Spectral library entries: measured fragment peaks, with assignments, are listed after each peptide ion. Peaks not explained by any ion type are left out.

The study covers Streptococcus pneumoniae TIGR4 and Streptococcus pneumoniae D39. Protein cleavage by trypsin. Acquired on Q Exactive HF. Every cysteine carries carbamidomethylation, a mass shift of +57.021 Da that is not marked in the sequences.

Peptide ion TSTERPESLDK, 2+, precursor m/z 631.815
129.102 <747> "y1-H2O"; 130.087 <766> "y1-NH3"; 147.113 <931> "y1"; 161.092 <380> "a2"
171.076 <71> "b2-H2O"; 189.088 <214> "b2"; 201.123 <61> "SL internal"; 244.126 <138> "y2-H2O"
245.115 <112> "y2-NH3"; 262.143 <1000> "y2"; 272.123 <81> "b3-H2O"; 375.221 <104> "y3"
462.253 <189> "y4"; 474.228 <41> "STER internal"; 537.772 <65> "y9++"; 575.275 <235> "b5"
581.289 <129> "y10++"; 622.806 <136> "precursor-H2O++"; 670.343 <40> "y6-H2O"; 773.381 <75> "a7"
801.372 <250> "b7"; 844.439 <89> "y7"; 860.414 <75> "a8"; 870.400 <101> "b8-H2O"
888.405 <243> "b8"; 955.487 <53> "y8-H2O"; 973.492 <351> "y8"; 1001.493 <143> "b9"
1056.539 <39> "y9-H2O"; 1074.535 <111> "y9"; 1098.520 <43> "b10-H2O"; 1116.525 <323> "b10"
Assignment confidence: confident

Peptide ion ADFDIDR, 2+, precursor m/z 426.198
86.097 <478> "immonium L/I"; 120.081 <1000> "immonium F"; 159.076 <348> "a2"; 175.119 <528> "y1"
187.073 <186> "b2"; 235.109 <155> "DF-CO internal"; 263.101 <116> "DF internal"; 273.119 <139> "y2-NH3"
290.146 <146> "y2"; 403.230 <441> "y3"; 518.260 <249> "y4"; 665.314 <144> "y5"
Assignment confidence: confident

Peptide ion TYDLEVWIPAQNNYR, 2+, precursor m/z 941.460
136.077 <43> "immonium Y"; 159.092 <42> "immonium W"; 175.119 <64> "y1"; 201.124 <90> "DL-CO internal"
229.118 <86> "DL internal"; 237.122 <157> "a2"; 243.135 <92> "LE internal"; 265.118 <80> "b2"
279.096 <49> "YD internal"; 286.152 <24> "VW internal"; 338.176 <26> "y2"; 358.158 <95> "DLE internal"
362.136 <31> "b3-H2O"; 380.144 <278> "b3"; 435.197 <31> "y3-NH3"; 452.229 <35> "y3"
457.228 <38> "DLEV internal"; 475.217 <58> "b4-H2O"; 493.223 <55> "b4"; 521.225 <32> "YDLE internal"
566.259 <39> "y4"; 594.276 <26> "a5"; 604.253 <67> "b5-H2O"; 622.268 <66> "b5"
721.328 <30> "b6"; 845.380 <110> "y7-NH3"; 862.415 <1000> "y7"; 975.501 <246> "y8"
1161.579 <417> "y9"; 1260.641 <148> "y10"; 1389.688 <67> "y11"
Assignment confidence: confident

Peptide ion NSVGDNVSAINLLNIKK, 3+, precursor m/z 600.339
130.086 <192> "y1-NH3"; 147.112 <255> "y1"; 174.087 <647> "a2"; 184.072 <226> "b2-H2O"
202.083 <523> "b2"; 275.207 <255> "y2"; 283.138 <261> "b3-H2O"; 284.125 <291> "b3-NH3"
301.149 <302> "b3"; 340.163 <121> "b4-H2O"; 358.173 <250> "b4"; 455.259 <190> "NLLN internal"
473.200 <150> "b5"; 502.337 <396> "y4"; 615.412 <419> "y5"; 728.494 <288> "y6"
825.515 <224> "y7-NH3"; 842.534 <775> "y7"; 1026.655 <382> "y9"; 1113.706 <1000> "y10"
Assignment confidence: confident

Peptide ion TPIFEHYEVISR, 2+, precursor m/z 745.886
110.071 <244> "immonium H"; 136.075 <297> "immonium Y"; 171.113 <485> "a2"; 199.107 <400> "b2"
603.347 <404> "y5"; 695.365 <298> "y11++"; 766.401 <678> "y6"; 903.469 <1000> "y7"
1032.500 <502> "y8"; 1179.581 <909> "y9"
Assignment confidence: confident